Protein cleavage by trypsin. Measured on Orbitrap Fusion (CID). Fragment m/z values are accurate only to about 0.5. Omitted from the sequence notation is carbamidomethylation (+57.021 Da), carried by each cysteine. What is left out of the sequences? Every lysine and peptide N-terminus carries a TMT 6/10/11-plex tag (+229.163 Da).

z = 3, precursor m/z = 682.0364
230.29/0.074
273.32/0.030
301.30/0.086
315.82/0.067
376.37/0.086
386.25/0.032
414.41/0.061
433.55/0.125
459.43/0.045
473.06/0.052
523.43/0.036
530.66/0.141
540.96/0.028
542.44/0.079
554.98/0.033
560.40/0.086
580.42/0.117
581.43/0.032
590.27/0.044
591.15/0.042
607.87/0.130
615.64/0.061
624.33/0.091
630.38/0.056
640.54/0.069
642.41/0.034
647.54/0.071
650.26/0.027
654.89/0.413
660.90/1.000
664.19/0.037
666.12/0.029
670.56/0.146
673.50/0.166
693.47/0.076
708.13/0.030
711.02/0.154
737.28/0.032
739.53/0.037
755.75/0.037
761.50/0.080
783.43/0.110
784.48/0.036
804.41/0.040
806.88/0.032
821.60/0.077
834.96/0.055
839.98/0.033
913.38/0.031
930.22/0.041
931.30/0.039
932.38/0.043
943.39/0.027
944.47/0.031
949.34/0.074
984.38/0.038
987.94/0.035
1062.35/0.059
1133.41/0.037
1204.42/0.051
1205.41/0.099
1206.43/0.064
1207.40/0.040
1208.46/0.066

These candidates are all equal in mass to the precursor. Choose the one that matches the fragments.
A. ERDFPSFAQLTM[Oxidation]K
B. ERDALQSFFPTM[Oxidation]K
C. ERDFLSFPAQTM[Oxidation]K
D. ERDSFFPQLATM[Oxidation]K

Answer: A

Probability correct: 99%
Marked peaks: 376.37 -> y(1), 433.55 -> y(5) 2+, 523.43 -> y(2), 542.44 -> y(7) 2+, 554.98 -> b(7) 2+, 590.27 -> b(8) 2+, 624.33 -> y(3), 630.38 -> b(3), 708.13 -> y(10) 2+, 711.02 -> b(10) 2+, 761.50 -> b(11) 2+